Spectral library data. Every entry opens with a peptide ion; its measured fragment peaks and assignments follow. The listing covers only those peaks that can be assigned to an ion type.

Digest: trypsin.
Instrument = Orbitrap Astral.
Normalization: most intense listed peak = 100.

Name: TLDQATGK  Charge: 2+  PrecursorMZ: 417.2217
129.102, Intensität 7.6 = y(1)-H2O
130.086, Intensität 6.5 = y(1)-NH3
147.113, Intensität 16.6 = y(1)
187.144, Intensität 100.0 = a(2)
204.134, Intensität 7.4 = y(2)
215.139, Intensität 17.5 = b(2)
244.093, Intensität 8.4 = internal DQ
305.182, Intensität 10.5 = y(3)
376.219, Intensität 7.8 = y(4)
487.250, Intensität 5.1 = y(5)-NH3
504.278, Intensität 14.0 = y(5)
601.293, Intensität 5.2 = y(6)-H2O
619.304, Intensität 80.5 = y(6)
732.388, Intensität 5.2 = y(7)
Est. probability: 0.99

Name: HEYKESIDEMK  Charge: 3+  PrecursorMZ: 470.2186
110.071, Intensität 84.8 = imm(H)
129.102, Intensität 100.0 = y(1)-H2O
130.086, Intensität 47.8 = y(1)-NH3
136.076, Intensität 27.8 = imm(Y)
147.113, Intensität 49.6 = y(1)
267.109, Intensität 53.9 = b(2)
278.153, Intensität 55.6 = y(2)
335.153, Intensität 25.7 = b(5)-H2O++
344.158, Intensität 44.3 = b(5)++
412.161, Intensität 23.6 = b(3)-H2O
430.172, Intensität 27.3 = b(3)
522.222, Intensität 22.5 = y(4)
566.250, Intensität 19.5 = b(9)++
635.305, Intensität 23.3 = y(5)
722.338, Intensität 45.8 = y(6)
Est. probability: 0.99